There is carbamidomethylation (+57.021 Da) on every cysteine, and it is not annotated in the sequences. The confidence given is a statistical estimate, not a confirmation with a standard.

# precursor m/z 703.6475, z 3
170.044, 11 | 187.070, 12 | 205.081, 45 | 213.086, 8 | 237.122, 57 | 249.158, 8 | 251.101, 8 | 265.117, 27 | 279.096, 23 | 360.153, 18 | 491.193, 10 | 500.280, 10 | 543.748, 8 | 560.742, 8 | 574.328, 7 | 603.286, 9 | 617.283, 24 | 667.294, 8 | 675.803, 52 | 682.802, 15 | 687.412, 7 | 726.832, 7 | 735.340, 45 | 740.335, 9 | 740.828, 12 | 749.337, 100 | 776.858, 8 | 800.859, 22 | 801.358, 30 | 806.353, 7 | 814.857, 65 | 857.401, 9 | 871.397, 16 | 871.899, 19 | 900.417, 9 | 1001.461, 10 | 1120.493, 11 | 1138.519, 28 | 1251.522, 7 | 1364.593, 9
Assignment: TYLNGDHVTHPDFMLYDA - high, 99%
Mods: none
Calculated monoisotopic mass: 2107.9309 Da
Precursor error: -4.9 ppm
Matched intensity: 67%
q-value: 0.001
Explained peaks: 187.070 = y2-H2O, 205.081 = y2, 213.086 = int(PD), 237.122 = a2, 251.101 = int(YD-CO), 265.117 = b2, 279.096 = int(YD), 360.153 = int(PDF), 491.193 = int(PDFM), 667.294 = b12-NH3^2+, 675.803 = b12^2+, 740.335 = b13-H2O^2+, 740.828 = b13-NH3^2+, 749.337 = b13^2+, 814.857 = b14^2+, 871.397 = b15^2+, 871.899 = b15^2+ isotope, 900.417 = b8, 1001.461 = b9, 1138.519 = b10

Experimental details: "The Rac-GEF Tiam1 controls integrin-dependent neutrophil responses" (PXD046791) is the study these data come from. Source species: Mus musculus. Sample details: material: neutrophils; treatment: fMLP; bait GST-Rac1-G15A; extract: GST-Rac1-G15A pull-down, high-pH reversed-phase fractions. Peptides were produced with trypsin as the protease. How were the spectra acquired? On Orbitrap Fusion Lumos, using HCD.